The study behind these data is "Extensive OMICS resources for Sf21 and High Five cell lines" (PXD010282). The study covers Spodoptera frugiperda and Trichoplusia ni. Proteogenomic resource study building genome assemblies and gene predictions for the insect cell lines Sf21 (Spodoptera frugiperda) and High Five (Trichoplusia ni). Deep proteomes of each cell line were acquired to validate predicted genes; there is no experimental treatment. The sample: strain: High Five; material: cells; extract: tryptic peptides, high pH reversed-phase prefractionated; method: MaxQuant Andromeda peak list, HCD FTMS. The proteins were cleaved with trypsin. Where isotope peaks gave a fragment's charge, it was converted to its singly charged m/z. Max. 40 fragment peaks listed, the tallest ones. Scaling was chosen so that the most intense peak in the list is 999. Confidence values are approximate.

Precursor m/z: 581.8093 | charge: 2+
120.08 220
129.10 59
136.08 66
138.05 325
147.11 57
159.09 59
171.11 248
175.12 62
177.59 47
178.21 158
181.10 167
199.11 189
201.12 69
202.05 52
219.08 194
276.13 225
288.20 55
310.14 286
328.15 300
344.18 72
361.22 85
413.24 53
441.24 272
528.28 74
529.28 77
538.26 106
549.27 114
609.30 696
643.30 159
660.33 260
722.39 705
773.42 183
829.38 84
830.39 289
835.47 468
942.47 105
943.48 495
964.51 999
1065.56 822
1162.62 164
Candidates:
- PTEIIAFSER, 50%
- PTEILAFSER, 35%
- PTELIAFSER, 15%
Peak assignments, assuming the first:
- y(1), 175.12
- y(4), 538.26
- y(5), 609.30
- y(6), 722.39
- y(7), 835.47
- y(8), 964.51
- y(9), 1065.56
- b(2), 199.11
- b(3), 328.15
- b(4), 441.24
- b(2)-H2O, 181.10
- b(3)-H2O, 310.14
- a(2), 171.11
- a(4), 413.24
- precursor, 1162.62
- internal TEI, 344.18
- F immonium, 120.08